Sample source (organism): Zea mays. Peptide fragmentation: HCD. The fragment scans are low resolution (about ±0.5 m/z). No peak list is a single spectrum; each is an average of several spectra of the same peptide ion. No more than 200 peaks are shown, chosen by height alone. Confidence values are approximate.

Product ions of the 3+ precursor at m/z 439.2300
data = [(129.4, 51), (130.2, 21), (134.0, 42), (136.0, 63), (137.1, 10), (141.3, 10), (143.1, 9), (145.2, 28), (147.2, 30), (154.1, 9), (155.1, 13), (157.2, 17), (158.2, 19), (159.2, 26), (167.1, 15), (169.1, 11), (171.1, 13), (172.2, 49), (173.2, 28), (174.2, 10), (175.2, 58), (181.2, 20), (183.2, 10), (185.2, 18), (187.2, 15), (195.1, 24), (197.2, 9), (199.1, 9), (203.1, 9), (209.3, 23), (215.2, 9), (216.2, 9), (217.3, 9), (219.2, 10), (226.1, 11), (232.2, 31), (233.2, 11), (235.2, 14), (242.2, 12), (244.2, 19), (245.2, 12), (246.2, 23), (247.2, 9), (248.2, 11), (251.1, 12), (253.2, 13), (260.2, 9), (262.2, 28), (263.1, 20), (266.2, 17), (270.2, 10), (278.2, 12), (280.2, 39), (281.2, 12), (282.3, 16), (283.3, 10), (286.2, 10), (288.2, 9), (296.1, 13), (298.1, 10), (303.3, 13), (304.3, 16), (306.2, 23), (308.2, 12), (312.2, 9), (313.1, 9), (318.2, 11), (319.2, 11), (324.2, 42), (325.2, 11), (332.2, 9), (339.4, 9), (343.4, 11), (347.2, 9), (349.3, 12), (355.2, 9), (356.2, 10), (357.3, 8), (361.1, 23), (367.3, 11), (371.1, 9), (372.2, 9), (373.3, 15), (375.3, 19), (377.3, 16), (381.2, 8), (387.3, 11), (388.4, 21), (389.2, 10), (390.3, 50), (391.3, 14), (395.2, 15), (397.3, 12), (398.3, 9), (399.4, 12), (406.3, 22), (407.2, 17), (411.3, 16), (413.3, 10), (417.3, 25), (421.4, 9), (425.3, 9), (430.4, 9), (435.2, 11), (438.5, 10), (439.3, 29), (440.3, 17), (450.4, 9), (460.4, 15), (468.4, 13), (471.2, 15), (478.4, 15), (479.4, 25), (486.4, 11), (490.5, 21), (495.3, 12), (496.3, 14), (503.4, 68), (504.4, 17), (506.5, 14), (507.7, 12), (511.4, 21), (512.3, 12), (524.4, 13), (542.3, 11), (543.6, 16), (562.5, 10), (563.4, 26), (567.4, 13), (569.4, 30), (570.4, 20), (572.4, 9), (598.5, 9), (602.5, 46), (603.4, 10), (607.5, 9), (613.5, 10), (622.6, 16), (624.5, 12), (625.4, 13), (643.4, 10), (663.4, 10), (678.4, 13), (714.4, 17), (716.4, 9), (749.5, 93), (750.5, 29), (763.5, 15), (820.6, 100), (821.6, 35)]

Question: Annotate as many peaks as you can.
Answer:
175.2 → y1
262.2 → y2
390.3 → y3
503.4 → y4
602.5 → y5
749.5 → y6
375.3 → y6 2+
820.6 → y7
496.3 → b5
567.4 → b6
714.4 → b7
145.2 → a2
391.3 → y3 isotope
504.4 → y4 isotope
603.4 → y5 isotope
750.5 → y6 isotope
821.6 → y7 isotope

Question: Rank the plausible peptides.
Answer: ATEGHAFVLQSR
Probability: 99%

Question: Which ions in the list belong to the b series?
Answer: b5, b6 and b7.

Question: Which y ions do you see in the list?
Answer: y1, y2, y3, y4, y5, y6 and y7.

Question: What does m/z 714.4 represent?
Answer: The identity of the m/z 714.4 peak is b7: the first 7 residues (ATEGHAF), charge 1+.